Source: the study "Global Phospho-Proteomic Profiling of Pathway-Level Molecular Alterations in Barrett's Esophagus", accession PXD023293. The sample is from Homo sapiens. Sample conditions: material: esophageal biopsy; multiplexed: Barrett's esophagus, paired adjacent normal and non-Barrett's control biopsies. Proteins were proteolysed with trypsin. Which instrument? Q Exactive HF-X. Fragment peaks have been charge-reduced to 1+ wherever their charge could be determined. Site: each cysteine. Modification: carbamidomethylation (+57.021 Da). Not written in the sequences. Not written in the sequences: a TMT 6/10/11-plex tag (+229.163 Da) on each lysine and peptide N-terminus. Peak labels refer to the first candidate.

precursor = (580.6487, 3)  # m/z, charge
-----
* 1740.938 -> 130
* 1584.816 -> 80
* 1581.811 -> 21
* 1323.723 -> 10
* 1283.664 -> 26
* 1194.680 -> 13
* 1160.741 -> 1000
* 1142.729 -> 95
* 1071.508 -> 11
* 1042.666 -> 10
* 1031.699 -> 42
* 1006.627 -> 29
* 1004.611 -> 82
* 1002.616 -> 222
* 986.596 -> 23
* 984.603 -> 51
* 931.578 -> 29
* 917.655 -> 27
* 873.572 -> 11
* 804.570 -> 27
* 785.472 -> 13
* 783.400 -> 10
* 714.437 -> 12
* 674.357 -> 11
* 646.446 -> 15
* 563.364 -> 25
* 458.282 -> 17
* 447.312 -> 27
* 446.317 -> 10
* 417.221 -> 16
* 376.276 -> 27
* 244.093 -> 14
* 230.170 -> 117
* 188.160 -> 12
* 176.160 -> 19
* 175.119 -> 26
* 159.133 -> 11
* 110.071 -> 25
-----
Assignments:
- y1, 175.119
- tag ion, 230.170
- y4, 417.221
- b2, 458.282
- b4, 674.357
- b6, 1194.680
- b7, 1323.723
Suggested sequence: LDSEYKEGGQR
Chance of being right: 90%
Chemical formula: C69[13C]8H124N18[15N]2O25; Calculated monoisotopic mass: 1738.9256 Da; Precursor mass error: -0.7 ppm; Cleavages seen: 5 of 10; From protein: Transmembrane protein 19 (TMEM19, Q96HH6); Protein's organism: Homo sapiens; Order not fixed by the main ion series: L1-D2, S3-E4, Y5-K6, G8-Q10